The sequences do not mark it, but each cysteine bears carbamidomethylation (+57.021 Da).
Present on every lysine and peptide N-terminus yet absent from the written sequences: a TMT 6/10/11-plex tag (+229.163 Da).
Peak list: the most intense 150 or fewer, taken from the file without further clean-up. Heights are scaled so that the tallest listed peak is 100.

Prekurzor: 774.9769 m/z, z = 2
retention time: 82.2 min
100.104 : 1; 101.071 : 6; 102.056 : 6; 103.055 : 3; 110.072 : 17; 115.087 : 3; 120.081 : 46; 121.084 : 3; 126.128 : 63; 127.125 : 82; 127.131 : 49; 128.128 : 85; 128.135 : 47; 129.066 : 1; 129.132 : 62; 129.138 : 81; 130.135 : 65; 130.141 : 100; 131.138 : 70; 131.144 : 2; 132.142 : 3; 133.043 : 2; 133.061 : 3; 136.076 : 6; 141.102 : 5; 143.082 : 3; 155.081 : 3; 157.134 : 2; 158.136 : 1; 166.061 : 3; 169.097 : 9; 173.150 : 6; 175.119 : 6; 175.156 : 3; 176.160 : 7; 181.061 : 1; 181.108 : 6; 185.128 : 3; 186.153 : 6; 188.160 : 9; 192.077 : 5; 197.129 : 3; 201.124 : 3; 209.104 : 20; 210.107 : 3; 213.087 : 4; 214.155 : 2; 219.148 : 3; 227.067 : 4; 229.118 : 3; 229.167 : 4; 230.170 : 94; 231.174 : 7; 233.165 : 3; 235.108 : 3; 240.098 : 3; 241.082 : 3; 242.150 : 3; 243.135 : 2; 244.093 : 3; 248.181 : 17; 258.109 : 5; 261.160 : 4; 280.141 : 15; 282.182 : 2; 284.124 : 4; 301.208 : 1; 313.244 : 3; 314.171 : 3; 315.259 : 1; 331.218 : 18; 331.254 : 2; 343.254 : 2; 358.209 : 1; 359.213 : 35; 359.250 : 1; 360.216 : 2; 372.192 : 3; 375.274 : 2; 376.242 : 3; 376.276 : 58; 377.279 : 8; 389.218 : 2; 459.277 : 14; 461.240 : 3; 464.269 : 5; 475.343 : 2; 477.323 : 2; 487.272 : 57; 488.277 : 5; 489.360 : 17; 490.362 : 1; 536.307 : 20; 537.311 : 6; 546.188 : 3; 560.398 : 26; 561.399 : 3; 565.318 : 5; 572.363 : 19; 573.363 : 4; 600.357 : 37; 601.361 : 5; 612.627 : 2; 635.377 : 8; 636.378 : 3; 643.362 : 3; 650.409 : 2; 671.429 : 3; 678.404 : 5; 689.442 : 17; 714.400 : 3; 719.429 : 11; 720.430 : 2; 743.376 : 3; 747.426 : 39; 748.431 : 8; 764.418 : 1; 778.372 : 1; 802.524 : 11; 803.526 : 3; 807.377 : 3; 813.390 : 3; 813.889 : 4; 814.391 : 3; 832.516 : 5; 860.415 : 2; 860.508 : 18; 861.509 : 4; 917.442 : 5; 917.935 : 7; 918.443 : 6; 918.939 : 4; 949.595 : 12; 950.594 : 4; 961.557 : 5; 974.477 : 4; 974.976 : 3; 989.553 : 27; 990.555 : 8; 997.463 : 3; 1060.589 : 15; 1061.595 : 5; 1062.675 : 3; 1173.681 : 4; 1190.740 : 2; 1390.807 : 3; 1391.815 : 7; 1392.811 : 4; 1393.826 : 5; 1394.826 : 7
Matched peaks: 101.07 Imm-Q; 102.06 Imm-E; 120.08 Imm-F; 121.08 Imm-F iso1; 126.13 reporter; 127.13 reporter; 127.13 reporter; 128.13 reporter; 128.14 reporter; 129.13 reporter; 129.14 reporter; 130.14 reporter; 130.14 reporter; 131.14 reporter; 131.14 reporter; 132.14 reporter iso1; 157.13 internal AL-CO; 185.13 internal AL; 214.16 internal QL-CO; 230.17 whole tag; 231.17 whole tag iso1; 233.17 internal LF-CO; 242.15 internal QL; 243.14 internal LE; 261.16 internal LF; 314.17 internal LEA; 331.22 a1+; 359.21 b1+; 359.25 y1-NH3+; 360.22 b1+ iso1; 376.28 y1+; 377.28 y1+ iso1; 389.22 internal QLF; 459.28 a2+; 461.24 internal FLEA; 487.27 b2+; 488.28 b2+ iso1; 489.36 y2+; 490.36 y2+ iso1; 560.40 y3+; 561.40 y3+ iso1; 572.36 a3+; 573.36 a3+ iso1; 600.36 b3+; 601.36 b3+ iso1; 671.43 y4-H2O+; 689.44 y4+; 719.43 a4+; 720.43 a4+ iso1; 747.43 b4+; 748.43 b4+ iso1; 802.52 y5+; 803.53 y5+ iso1; 832.52 a5+; 860.51 b5+; 861.51 b5+ iso1; 949.60 y6+; 950.59 y6+ iso1; 961.56 a6+; 989.55 b6+; 990.56 b6+ iso1; 1060.59 b7+; 1061.60 b7+ iso1; 1062.68 y7+; 1173.68 b8+; 1190.74 y8+
Best hit: EQLFLEALK (confidence 99%)
Modifications: only the fixed ones
Formula: C67[13C]8H123N13[15N]2O19
Mass error: +4.1 ppm
Protein match: IgG receptor FcRn large subunit p51 (Fcgrt, Q61559)
Order taken from the database: none

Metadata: Taxon: Mus musculus. Experimental condition: material: skeletal muscle. Proteins were cut into peptides with trypsin. Analysis was carried out on Q Exactive HF.